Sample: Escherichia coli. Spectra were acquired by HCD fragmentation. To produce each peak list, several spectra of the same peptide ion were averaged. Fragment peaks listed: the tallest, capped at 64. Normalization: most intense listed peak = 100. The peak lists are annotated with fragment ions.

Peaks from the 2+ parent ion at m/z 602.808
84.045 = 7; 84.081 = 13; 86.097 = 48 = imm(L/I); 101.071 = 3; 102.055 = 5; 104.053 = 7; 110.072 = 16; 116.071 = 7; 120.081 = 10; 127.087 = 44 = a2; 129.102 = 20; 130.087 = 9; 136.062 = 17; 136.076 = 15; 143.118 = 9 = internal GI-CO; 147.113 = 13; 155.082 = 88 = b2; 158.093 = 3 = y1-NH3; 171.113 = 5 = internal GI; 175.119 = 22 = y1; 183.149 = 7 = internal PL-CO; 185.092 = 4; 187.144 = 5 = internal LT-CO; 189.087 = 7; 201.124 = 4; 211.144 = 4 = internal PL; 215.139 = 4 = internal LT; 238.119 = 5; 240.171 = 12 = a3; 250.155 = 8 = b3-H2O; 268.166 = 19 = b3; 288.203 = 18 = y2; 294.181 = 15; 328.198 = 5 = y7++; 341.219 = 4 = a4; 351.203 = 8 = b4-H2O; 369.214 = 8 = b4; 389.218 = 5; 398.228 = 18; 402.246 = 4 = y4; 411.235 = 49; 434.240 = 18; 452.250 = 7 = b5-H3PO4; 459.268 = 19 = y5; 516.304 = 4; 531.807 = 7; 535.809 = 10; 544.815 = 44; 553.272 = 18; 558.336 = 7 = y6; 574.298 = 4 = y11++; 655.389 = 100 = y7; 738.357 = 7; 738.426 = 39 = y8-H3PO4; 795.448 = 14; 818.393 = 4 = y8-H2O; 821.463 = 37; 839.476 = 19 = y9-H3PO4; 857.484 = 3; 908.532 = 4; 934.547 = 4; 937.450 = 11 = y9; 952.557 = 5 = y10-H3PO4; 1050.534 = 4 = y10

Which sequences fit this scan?
GPLTT[+79.9663]PVGGGIR - 99%

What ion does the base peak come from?
m/z: 655.389 | Ion: y7 | Description: the last 7 residues (PVGGGIR), charge 1+

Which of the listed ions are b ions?
b2, b3 and b4.

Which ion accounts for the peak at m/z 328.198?
Peak m/z 328.198 -> y7++: the last 7 residues (PVGGGIR), charge 2+.

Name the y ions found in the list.
y1, y2, y4, y5, y6, y7, y9, y10 and y11.